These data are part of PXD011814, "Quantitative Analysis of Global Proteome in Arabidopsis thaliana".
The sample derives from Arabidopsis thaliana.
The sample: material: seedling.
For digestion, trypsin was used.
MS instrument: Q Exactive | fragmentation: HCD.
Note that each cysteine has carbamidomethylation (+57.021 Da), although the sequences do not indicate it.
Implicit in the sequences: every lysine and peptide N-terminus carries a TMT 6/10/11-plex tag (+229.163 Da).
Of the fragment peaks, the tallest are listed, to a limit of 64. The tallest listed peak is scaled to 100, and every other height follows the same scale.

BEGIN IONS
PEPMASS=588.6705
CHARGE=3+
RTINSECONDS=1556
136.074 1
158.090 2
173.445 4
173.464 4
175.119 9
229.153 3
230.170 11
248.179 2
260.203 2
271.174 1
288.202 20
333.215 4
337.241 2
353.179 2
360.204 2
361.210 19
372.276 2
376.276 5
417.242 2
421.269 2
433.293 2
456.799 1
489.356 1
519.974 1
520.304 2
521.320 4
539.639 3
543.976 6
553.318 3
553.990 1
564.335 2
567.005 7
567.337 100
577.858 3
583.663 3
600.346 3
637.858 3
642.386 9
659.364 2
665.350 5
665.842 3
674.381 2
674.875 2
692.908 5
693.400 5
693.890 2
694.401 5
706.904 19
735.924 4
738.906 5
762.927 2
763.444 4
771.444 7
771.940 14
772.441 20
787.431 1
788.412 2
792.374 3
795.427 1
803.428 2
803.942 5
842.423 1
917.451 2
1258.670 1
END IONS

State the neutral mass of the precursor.
1762.990 Da, obtained as 3 × (m/z − 1.00728).

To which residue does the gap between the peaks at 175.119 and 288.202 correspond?
Gap of 113.083 observed, consistent with residue mass 113.084 for leucine or isoleucine (L/I).

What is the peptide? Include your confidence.
M(ox)LKEEIEELR
Assignment confidence: firm

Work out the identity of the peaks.
158.09 = y1-NH3, 175.12 = y1, 230.17 = intact tag, 271.17 = y2-NH3, 288.20 = y2, 417.24 = y3, 553.32 = b5^2, 567.34 = precursor-CH4SO^3, 637.86 = y8^2, 659.36 = y5, 674.38 = b7^2, 694.40 = y9^2, 738.91 = b8^2, 788.41 = y6, 917.45 = y7

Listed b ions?
b5, b7 and b8.

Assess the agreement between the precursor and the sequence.
A theoretical m/z of 588.6708 puts the error at -0.5 ppm.

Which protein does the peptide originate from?
Eukaryotic translation initiation factor 4B1 (EIF4B1, Q9LIN5), residues 391 to 400; the same sequence is also encoded elsewhere (other genes: 6).